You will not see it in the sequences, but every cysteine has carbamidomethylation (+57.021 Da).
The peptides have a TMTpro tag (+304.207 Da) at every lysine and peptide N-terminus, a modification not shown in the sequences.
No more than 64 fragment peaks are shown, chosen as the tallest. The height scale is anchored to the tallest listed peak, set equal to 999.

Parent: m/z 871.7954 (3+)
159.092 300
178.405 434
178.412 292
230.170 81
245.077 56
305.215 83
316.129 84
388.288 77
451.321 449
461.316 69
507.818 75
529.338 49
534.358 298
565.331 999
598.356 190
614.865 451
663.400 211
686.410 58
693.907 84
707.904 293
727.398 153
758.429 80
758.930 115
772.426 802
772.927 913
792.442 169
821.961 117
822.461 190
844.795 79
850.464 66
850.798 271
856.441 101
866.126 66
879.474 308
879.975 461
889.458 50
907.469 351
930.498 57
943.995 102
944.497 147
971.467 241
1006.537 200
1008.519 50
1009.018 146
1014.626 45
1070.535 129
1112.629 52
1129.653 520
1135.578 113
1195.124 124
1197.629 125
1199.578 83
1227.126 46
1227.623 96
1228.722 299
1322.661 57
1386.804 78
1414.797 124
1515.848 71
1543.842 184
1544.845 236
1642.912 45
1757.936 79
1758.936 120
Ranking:
* RPLTLEDVWEVDEEM[+15.9949]K, secure
Modifications: oxidation on M15; Mass error: -0.4 ppm; Cleavages seen: 11 of 15; Protein match: ATP-binding cassette sub-family C member 2 (ABCC2, Q92887); Position in protein: 219-234; Organism: Homo sapiens; Order not shown by the fragments: P2-E6
Fragment matches:
- 451.321: y(1)+ +K
- 598.356: y(2)+ +M[+15.9949]
- 727.398: y(3)+ +E
- 856.441: y(4)+ +E
- 971.467: y(5)+ +D
- 1070.535: y(6)+ +V
- 1199.578: y(7)+ +E
- 461.316: b(1)+ +R
- 1014.626: b(6)+
- 507.818: b(6)++
- 1129.653: b(7)+ +D
- 565.331: b(7)++
- 1228.722: b(8)+ +V
- 614.865: b(8)++
- 1414.797: b(9)+ +W
- 707.904: b(9)++
- 1543.842: b(10)+ +E
- 772.426: b(10)++
- 1642.912: b(11)+ +V
- 821.961: b(11)++
- 1757.936: b(12)+ +D
- 879.474: b(12)++
- 943.995: b(13)++ +E
- 1008.519: b(14)++ +E
- 534.358: y(2)-CH4SO+
- 663.400: y(3)-CH4SO+
- 792.442: y(4)-CH4SO+
- 907.469: y(5)-CH4SO+
- 1006.537: y(6)-CH4SO+
- 1135.578: y(7)-CH4SO+
- 1112.629: b(7)-NH3+
- 1386.804: a(9)+
- 1515.848: a(10)+
- 850.464: precursor-CH4SO+++
- 866.126: precursor-NH3+++
- 245.077: int. ED
- 316.129: int. WE
- 159.092: imm(W)
- 305.215: cleaved tag
- 772.927: b(10)++ M+1
- 822.461: b(11)++ M+1
- 879.975: b(12)++ M+1
- 944.497: b(13)++ M+1
- 1544.845: b(10)+ M+1
- 1758.936: b(12)+ M+1

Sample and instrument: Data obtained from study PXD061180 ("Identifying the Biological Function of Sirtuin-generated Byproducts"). Sample species: Homo sapiens. Sample details: strain: HCT116; material: cell lysate; extract: soluble fraction after 48-58 °C heat gradient; multiplexed treatments: water control, O-acetyl-ADP-ribose, ADP-ribose, nicotinamide, NAD, AMP (1 mM each). The enzyme used for digestion was trypsin. Fragmentation was carried out by HCD, with Orbitrap Fusion Lumos as the instrument.